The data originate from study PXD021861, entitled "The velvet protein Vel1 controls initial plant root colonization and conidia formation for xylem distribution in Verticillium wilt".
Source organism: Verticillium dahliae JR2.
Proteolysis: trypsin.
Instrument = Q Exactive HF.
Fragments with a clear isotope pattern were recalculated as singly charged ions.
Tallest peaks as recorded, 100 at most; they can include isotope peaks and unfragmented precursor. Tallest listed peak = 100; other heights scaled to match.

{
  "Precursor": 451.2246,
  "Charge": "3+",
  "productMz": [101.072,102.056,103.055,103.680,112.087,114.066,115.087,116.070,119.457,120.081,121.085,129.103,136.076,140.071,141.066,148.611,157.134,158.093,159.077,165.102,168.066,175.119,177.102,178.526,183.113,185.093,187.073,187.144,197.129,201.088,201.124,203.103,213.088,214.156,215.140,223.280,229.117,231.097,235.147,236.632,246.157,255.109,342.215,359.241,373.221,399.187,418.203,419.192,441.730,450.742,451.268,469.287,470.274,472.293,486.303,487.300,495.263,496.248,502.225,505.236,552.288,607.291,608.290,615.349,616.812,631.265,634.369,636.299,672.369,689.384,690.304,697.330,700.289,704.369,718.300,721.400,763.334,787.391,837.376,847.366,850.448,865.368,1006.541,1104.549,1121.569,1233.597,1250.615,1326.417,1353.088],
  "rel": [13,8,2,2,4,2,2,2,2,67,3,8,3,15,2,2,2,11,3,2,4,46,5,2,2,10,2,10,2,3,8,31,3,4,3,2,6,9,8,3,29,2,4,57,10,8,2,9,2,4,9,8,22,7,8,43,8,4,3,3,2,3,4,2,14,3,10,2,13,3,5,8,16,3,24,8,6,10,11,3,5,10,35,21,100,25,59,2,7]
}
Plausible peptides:
- TEDRESFQLAR (firm)
Elemental formula: C56H90N18O21 | Theoretical neutral mass: 1350.6528 Da | Precursor error: -0.6 ppm | Explained intensity: 74% | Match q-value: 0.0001 | Protein match: Cystathionine beta-synthase (BJF96_g3235, A0A444RSI8) | Location: 266-276 | Residues whose order the peaks leave open: none
Fragment annotation: 1121.569 y9 | 120.081 imm(F) | 1250.615 y10 | 359.241 y3 | 175.119 y1 | 487.300 y4 | 1006.541 y8 | 203.103 a2 | 246.157 y2 | 1233.597 y10-17 | 718.300 b6 | 470.274 y4-17 | 1104.549 y9-17 | 700.289 b6-18 | 616.812 y10-18^2 | 101.072 imm(Q) | 158.093 y1-17 | 837.376 a7 | 634.369 y5 | 865.368 b7 | 231.097 b2 | 469.287 y4-18 | 102.056 imm(E) | 495.263 y8-17^2 | 721.400 y6 | 690.304 a6 | 850.448 y7 | 112.087 imm(R-17) | 342.215 y3-17 | 213.088 b2-18 | 847.366 b7-18 | 502.225 b4 | 121.085 imm(F) 13C | 631.265 b5 | 704.369 y6-17 | 552.288 y9-18^2